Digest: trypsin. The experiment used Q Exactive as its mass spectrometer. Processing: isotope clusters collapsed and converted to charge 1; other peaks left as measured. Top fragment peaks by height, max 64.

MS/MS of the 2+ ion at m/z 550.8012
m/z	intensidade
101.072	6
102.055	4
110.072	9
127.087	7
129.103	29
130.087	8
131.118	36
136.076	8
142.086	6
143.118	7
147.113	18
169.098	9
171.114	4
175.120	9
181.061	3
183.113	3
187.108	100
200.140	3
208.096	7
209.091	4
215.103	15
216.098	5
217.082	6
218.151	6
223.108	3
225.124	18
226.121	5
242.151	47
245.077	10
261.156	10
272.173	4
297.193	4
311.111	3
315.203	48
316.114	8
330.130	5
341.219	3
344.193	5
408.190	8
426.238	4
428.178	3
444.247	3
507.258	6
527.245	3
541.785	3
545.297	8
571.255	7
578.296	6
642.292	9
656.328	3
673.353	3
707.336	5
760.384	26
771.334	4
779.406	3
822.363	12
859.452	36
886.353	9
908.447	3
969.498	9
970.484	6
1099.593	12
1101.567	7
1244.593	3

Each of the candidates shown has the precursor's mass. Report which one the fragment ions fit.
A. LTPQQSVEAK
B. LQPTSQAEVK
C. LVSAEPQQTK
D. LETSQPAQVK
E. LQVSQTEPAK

The answer is E.

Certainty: 99%
Fragment assignments:
mz,ion
101.07,immonium Q
102.06,immonium E
129.10,y1-H2O
130.09,y1-NH3
147.11,y1
200.14,y2-H2O
218.15,y2
225.12,b2-NH3
242.15,b2
297.19,y3-H2O
315.20,y3
341.22,b3
426.24,y4-H2O
444.25,y4
545.30,y5
656.33,y6-NH3
673.35,y6
760.38,y7
859.45,y8
969.50,y9-H2O
970.48,y9-NH3